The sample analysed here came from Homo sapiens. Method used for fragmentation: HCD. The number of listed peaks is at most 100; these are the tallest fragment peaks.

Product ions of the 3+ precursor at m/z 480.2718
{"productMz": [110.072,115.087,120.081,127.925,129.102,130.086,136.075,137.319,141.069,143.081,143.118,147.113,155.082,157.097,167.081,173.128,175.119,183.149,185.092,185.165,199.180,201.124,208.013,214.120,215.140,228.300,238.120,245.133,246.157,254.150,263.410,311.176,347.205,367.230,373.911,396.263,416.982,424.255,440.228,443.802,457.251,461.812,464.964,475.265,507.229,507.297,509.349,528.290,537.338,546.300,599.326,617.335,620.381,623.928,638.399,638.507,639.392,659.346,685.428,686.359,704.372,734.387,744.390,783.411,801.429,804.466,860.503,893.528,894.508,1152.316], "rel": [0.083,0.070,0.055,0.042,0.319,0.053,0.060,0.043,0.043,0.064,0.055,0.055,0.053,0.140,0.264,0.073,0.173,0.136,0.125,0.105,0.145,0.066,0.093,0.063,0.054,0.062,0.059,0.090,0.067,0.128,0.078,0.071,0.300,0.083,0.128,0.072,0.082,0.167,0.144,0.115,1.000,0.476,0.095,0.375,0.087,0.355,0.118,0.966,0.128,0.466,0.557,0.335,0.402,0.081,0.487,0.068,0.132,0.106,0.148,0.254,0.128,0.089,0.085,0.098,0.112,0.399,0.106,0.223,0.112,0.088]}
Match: LPGVGLTPSAAQTAR
Confidence: confident, 99%
Alternatives: none
PTMs: none
Formula: C62H107N19O20
Theoretical neutral mass: 1437.7940 Da
Mass error: -0.3 ppm
Explained intensity: 67%
Protein: Lymphotoxin-alpha (LTA, P01374)
Taxon: Homo sapiens
Order not shown by the fragments: L1-V4
Fragment assignments:
  115.09 internal AA-28
  129.10 internal GV-28
  143.08 internal AA
  155.08 internal PG
  157.10 internal GV
  167.08 internal PS-18
  175.12 y1
  183.15 a2
  185.09 internal PS
  214.12 internal GVG
  215.14 internal LT
  246.16 y2
  254.15 internal PGV
  347.21 y3
  367.23 b4
  396.26 a5
  424.26 b5
  457.25 y4-18
  475.27 y4
  509.35 a6
  528.29 y5-18
  537.34 b6
  546.30 y5
  599.33 y6-18
  617.34 y6
  620.38 b7-18
  638.40 b7
  686.36 y7-18
  704.37 y7
  783.41 y8-18
  801.43 y8
  804.47 b9-18